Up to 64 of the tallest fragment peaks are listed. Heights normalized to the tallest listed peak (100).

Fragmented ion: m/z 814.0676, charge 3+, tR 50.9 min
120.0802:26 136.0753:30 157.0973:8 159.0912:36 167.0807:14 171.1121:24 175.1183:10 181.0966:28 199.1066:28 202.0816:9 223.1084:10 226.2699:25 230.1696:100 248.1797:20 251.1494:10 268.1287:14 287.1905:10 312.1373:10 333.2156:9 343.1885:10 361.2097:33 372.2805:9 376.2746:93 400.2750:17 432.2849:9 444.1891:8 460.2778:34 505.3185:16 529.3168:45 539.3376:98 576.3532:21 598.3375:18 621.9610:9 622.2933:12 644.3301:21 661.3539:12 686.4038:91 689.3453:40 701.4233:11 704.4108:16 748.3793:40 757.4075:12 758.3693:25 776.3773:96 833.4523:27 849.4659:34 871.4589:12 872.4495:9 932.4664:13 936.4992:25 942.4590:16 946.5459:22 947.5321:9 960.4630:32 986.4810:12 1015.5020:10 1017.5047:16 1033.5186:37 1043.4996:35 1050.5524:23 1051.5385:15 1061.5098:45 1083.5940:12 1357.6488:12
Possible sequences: {"[TMT6plex]-GLEC[Carbamidomethyl]SPSTPTMNSYFYK[TMT6plex]": 0.99}
Modified residues: a TMT 6/10/11-plex tag on the N-terminus, carbamidomethylation on C4 and a TMT 6/10/11-plex tag on K17
Chemical formula: C103[13C]8H168N22[15N]2O33S2
Precursor mass error: -1.9 ppm
Matched intensity: 65%
Backbone bonds with an ion: 12 of 16
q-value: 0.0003
Taxon: Homo sapiens
Residues the ladder does not order: P6-S7, P9-N12
Peak annotations: immonium F = 120.08, immonium Y = 136.08, internal TP-CO = 171.11, internal TP-H2O = 181.10, internal TP = 199.11, internal NS = 202.08, tag ion = 230.17, b1 = 287.19, a2 = 372.28, y1 = 376.27, b2 = 400.28, internal PTMN = 444.19, b3 = 529.32, y2 = 539.34, a4 = 661.35, y3 = 686.40, b4 = 689.35, a5 = 748.38, b5-H2O = 758.37, b5 = 776.38, y4 = 849.47, a7 = 932.47, y5 = 936.50, b7-H2O = 942.46, b7 = 960.46, y6-NH3 = 1033.52, b8-H2O = 1043.50, b8 = 1061.51

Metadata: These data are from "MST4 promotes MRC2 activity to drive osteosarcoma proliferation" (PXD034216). Species: Homo sapiens. Sample conditions: strain: SaOS-2; material: osteosarcoma cells; tmt mix: MST4 overexpression and empty vector control, three replicates each. enzyme=trypsin. Note that the data were acquired on Orbitrap Fusion with HCD fragmentation.